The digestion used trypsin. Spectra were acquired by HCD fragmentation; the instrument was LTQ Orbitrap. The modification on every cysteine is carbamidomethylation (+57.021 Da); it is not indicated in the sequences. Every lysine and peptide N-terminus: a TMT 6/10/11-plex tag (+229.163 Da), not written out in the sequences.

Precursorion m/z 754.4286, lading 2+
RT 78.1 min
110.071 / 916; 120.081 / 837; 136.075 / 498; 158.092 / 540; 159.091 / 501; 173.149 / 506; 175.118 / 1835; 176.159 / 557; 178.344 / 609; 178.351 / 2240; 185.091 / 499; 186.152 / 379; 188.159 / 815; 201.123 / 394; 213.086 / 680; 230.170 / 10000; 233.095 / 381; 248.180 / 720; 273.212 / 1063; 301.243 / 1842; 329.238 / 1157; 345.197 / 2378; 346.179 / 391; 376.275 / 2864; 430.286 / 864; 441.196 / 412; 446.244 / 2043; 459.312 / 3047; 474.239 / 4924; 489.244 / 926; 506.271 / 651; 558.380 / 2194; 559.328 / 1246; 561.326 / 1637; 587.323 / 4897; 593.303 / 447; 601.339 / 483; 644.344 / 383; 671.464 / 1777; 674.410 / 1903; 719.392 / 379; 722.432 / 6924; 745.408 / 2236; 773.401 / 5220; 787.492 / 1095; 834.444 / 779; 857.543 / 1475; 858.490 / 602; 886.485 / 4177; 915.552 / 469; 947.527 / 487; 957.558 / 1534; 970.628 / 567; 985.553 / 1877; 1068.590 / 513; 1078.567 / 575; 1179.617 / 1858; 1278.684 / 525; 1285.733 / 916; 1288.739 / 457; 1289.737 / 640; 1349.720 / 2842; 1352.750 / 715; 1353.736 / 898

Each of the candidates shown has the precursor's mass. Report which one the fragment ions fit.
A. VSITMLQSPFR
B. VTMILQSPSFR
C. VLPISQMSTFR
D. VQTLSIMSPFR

Selected: B, VTMILQSPSFR.

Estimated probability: 0.99
Peaks accounted for: 175.118: y_1, 506.271: y_4, 593.303: y_5, 834.444: y_7, 947.527: y_8, 1078.567: y_9, 1179.617: y_10, 329.238: b_1, 430.286: b_2, 561.326: b_3, 674.410: b_4, 787.492: b_5, 915.552: b_6, 158.092: y_1-NH3, 489.244: y_4-NH3, 985.553: b_7-NH3, 301.243: a_1, 346.179: int(TMI), 120.081: immonium F, 230.170: whole tag